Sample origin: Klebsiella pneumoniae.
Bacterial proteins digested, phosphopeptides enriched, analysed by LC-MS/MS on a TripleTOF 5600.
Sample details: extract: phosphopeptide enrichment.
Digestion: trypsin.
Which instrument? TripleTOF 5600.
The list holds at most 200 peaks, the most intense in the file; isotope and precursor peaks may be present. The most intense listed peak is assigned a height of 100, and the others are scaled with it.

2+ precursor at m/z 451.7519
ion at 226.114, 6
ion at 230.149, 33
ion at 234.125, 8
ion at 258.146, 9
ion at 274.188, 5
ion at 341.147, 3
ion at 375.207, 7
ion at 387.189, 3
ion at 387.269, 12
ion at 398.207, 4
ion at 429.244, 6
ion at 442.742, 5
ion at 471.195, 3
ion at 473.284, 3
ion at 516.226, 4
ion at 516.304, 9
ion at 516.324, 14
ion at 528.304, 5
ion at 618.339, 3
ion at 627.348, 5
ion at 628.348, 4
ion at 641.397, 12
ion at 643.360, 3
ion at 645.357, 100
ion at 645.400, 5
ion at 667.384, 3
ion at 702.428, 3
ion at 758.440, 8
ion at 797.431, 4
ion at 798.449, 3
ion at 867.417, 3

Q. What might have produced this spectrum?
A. [Carbamidomethyl]-SLEEIVR [good, 85%]

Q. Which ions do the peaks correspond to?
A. y2 +VR at 274.188; y3 +I at 387.269; y4 +E at 516.324; y5 +E at 645.357; y6 +L at 758.440; b2 +[Carbamidomethyl]-SL at 258.146; b3 +E at 387.189; b4 +E at 516.226; y5-H2O at 627.348; a2 at 230.149; p-H2O(2+) at 442.742; y5-H2O M+1 at 628.348

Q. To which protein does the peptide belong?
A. Superoxide dismutase [Fe] (KPZU09_08800, A0A919HMC4), residues 52 to 58 (other genes whose proteins hold it: 3).

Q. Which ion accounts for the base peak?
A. At m/z 645.357 the ion is y5, which denotes the last 5 residues (EEIVR), charge 1+.

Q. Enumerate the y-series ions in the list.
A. y2, y3, y4, y5 and y6.

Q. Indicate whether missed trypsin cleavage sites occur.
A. None.